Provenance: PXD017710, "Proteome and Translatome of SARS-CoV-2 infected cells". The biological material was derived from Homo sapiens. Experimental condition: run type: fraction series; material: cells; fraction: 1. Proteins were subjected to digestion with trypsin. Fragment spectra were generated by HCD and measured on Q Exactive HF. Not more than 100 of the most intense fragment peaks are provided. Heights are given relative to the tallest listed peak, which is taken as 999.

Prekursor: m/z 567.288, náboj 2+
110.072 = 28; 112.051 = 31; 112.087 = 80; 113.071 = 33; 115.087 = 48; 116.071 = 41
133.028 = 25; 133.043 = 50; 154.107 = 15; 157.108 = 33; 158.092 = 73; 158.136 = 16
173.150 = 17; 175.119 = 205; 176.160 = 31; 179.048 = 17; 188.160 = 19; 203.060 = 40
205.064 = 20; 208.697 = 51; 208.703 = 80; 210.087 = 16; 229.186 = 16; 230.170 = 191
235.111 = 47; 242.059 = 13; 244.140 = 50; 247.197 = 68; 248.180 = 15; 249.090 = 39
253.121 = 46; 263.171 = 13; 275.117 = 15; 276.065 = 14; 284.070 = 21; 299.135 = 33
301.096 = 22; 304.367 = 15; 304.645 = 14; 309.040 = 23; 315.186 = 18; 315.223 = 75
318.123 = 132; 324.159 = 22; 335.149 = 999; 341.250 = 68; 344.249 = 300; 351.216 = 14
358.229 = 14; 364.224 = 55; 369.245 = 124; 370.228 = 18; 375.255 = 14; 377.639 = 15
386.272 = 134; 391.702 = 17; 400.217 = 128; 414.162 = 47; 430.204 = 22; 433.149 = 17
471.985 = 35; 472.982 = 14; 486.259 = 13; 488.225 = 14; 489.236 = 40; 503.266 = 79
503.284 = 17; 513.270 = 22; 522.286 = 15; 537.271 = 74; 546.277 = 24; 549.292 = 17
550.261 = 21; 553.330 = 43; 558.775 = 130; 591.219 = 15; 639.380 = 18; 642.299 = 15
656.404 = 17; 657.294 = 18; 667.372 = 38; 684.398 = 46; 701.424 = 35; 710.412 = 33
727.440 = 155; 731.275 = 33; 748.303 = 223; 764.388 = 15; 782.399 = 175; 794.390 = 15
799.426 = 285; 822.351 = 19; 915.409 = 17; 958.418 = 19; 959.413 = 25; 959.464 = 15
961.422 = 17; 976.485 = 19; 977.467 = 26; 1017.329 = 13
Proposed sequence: [TMT6plex]-RPSNDC[Carbamidomethyl]R 80%; alternatively something unlisted 20%
What each peak is: y2 at 335.149 | b5 at 799.426 | y6 at 748.303 | y1 at 175.119 | cleaved tag at 230.170 | b5-NH3 at 782.399 | b1 at 386.272 | y2-NH3 at 318.123 | parent-NH3++ at 558.775 | b5++ at 400.217 | imm R-NH3 at 112.087 | y1-NH3 at 158.092 | imm C(cam) at 133.043 | int(PSND) at 414.162 | b4 at 684.398 | b3-NH3 at 553.330 | b4-NH3 at 667.372 | int(PSN) at 299.135 | y6-NH3 at 731.275 | y1-H2O at 157.108 | y3-NH3 at 433.149 | a4 at 656.404 | b5-NH3++ at 391.702 | b6 at 959.464 | int(DC[Carbamidomethyl]) at 276.065